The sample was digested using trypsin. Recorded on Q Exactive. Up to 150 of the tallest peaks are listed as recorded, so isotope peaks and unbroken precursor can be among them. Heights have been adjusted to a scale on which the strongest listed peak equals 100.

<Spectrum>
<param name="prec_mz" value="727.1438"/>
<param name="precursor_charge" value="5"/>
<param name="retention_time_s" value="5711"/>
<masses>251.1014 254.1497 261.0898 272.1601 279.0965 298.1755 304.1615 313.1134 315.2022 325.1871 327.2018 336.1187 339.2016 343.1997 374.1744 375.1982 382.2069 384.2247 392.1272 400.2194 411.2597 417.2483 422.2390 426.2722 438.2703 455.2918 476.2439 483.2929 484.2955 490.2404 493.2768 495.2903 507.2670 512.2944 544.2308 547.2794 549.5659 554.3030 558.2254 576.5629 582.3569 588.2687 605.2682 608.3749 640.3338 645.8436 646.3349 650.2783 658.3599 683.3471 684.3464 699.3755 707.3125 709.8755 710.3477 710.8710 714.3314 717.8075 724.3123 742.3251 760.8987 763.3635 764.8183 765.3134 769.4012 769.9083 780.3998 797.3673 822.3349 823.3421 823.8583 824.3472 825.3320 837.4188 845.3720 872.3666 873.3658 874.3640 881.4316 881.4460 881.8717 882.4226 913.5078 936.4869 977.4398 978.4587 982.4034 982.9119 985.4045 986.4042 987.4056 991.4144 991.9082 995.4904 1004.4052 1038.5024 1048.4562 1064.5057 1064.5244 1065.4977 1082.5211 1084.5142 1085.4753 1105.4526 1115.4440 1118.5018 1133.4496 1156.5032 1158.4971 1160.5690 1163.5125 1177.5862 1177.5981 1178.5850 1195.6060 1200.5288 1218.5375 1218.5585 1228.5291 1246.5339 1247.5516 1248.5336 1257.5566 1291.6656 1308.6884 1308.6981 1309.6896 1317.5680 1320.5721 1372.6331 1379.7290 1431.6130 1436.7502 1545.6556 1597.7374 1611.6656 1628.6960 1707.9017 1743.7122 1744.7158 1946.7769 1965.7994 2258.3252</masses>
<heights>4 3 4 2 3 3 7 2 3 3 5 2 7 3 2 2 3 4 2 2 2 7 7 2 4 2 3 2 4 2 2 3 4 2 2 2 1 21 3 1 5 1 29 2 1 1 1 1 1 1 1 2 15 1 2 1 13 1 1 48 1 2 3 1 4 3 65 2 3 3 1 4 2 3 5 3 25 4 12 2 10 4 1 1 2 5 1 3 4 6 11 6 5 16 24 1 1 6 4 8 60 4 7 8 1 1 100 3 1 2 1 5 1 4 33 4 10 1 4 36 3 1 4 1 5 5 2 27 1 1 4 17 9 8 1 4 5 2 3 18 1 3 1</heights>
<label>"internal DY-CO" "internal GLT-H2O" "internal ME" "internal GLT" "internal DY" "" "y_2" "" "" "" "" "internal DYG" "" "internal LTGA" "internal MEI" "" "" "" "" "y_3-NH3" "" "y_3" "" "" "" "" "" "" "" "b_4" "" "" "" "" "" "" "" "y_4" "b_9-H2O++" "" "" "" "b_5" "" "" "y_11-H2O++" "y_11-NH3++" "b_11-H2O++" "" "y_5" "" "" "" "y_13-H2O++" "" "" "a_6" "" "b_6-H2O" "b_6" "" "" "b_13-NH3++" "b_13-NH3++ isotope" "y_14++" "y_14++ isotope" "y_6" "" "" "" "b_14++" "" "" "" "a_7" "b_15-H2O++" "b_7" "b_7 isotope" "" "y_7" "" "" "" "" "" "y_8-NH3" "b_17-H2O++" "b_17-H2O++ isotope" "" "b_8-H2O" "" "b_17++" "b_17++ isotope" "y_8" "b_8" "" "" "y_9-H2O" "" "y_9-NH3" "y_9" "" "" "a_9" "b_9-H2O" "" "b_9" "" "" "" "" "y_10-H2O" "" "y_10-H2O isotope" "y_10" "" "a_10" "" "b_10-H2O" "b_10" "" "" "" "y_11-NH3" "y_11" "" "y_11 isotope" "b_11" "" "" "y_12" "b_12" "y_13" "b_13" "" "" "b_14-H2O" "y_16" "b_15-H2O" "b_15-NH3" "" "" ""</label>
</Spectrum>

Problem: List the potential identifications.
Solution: ARDFDHMMEIANNTDYGLTGALLSNTPEHIER
Probability: 99%

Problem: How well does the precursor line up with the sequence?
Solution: By calculation the m/z is 727.1439, which means an error of -0.1 ppm.

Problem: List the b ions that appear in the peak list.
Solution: b4, b5, b6, b7, b8, b9, b10, b11, b12, b13, b14 and b17.

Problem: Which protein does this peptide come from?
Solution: 1-pyrroline-5-carboxylate dehydrogenase (pruA_2, A0AAX6BNM6), residues 434 to 465 (not unique: other genes encoding it, 1).